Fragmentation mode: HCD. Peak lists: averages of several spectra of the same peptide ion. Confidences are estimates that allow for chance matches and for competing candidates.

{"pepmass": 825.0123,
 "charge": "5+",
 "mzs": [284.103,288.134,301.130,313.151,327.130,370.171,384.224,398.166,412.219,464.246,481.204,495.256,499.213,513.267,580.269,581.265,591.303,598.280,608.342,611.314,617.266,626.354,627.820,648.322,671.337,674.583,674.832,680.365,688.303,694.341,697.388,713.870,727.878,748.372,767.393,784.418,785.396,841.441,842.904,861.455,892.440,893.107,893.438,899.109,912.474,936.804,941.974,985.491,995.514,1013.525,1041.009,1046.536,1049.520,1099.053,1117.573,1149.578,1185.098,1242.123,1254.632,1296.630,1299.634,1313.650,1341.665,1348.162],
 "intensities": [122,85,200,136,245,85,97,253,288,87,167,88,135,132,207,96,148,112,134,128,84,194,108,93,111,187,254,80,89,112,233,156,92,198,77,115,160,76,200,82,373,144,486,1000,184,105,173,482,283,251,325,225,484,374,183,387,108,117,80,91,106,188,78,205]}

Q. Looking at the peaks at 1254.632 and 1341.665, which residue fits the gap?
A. A difference of 87.033 is observed; it matches serine (S), residue mass 87.032.

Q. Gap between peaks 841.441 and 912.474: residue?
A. The gap equals 71.033 and corresponds to alanine (A), which has a residue mass of 71.037.

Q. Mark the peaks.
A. 899.11 [y25+++], 1049.52 [y19++], 985.49 [y18++], 1149.58 [y21++], 1099.05 [y20++], 892.44 [y16++], 1041.01 [y19-NH3++], 412.22 [b4+], 995.51 [b11-H2O+], 398.17 [PDNA internal], 1013.53 [b11+], 327.13 [PDN internal], 697.39 [b7+], 1046.54 [y9+], 1348.16 [y25++], 301.13 [WN internal], 842.90 [y15++], 748.37 [y6+], 626.35 [b6+], 1313.65 [b13+], 912.47 [b10+], 1117.57 [y10+], 941.97 [y17++], 785.40 [y14++], 313.15 [b3+], 499.21 [PDNAT internal], 608.34 [b6-H2O+], 513.27 [b5+], 611.31 [y5+], 1242.12 [y23++], 784.42 [b8+], 598.28 [PDNATV internal], 671.34 [y12++], 627.82 [y11++], 1185.10 [y22++], 1299.63 [y24++], 936.80 [y26+++], 384.22 [a4+], 727.88 [y13++], 1296.63 [b13-NH3+], 464.25 [y4+], 288.13 [TW internal], 861.46 [y7+], 1254.63 [y11+], 680.37 [b7-NH3+], 1341.67 [y12+], 767.39 [b8-NH3+], 841.44 [b9+]

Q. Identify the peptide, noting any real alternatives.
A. PTNVTLASGATWNIPDNATVQSVVDDLSHAGQIHFTSTR (prob. 0.99)

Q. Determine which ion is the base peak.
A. The peak at m/z 899.109 belongs to y25+++, i.e. the last 25 residues (PDNATVQSVVDDLSHAGQIHFTSTR), charge 3+.